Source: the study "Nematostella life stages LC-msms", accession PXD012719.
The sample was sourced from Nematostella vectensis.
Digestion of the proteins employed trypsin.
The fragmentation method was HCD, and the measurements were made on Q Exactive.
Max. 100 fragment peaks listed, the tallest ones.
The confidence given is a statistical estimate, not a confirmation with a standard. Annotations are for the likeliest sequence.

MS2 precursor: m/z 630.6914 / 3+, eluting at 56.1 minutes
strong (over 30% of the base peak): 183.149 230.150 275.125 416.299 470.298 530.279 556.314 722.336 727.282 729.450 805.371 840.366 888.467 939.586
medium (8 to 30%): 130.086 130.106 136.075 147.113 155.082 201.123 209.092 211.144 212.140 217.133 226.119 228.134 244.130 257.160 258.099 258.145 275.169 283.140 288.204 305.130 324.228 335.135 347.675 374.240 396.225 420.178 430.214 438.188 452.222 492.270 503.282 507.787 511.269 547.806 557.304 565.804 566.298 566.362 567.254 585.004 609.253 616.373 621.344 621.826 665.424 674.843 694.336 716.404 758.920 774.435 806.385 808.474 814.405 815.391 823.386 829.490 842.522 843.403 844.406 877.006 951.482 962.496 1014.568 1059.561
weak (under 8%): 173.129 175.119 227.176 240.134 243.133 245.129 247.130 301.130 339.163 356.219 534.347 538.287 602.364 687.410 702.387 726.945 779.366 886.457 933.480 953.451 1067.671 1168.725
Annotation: 147.11 [y1 +K] | 275.17 [y2 +Q] | 374.24 [y3 +V] | 503.28 [y4 +E] | 616.37 [y5 +L] | 729.45 [y6 +L] | 939.59 [y8 +PL] | 470.30 [y8++] | 1067.67 [y9 +K] | 534.35 [y9++] | 1168.73 [y10 +T] | 726.95 [y13++ +NGI] | 808.47 [y14++ +Y] | 877.01 [y15++ +H] | 585.00 [y15+++] | 275.13 [b2 +HH] | 438.19 [b3 +Y] | 609.25 [b5 +NG] | 305.13 [b5++] | 722.34 [b6 +I] | 823.39 [b7 +T] | 951.48 [b8 +K] | 758.92 [b13++] | 130.09 [y1-NH3] | 257.16 [y2-H2O] | 258.15 [y2-NH3] | 356.22 [y6-H2O++] | 420.18 [b3-H2O] | 805.37 [b7-H2O] | 933.48 [b8-H2O] | 247.13 [a2] | 324.23 [int(PLL)] | 335.14 [int(YNG)] | 665.42 [int(PLLLEV)] | 136.08 [imm Y]
Leading candidate: HHYNGITKPLLLEVQK [almost certain]
PTMs: none
Formula: C87H140N24O23
Protein: Acid phosphatase (NEMVEDRAFT_v1g239170, A7RLP2)
Residues: 224-239
Measured neutral mass: 1889.052 Da
Probably co-isolated: FPGQLNADLRK, 2+, precursor 629.85. Ions: 245.13 [b2] | 416.30 [y3] | 602.36 [y5] | 716.40 [y6] | 829.49 [y7] | 843.40 [b8] | 1014.57 [y9]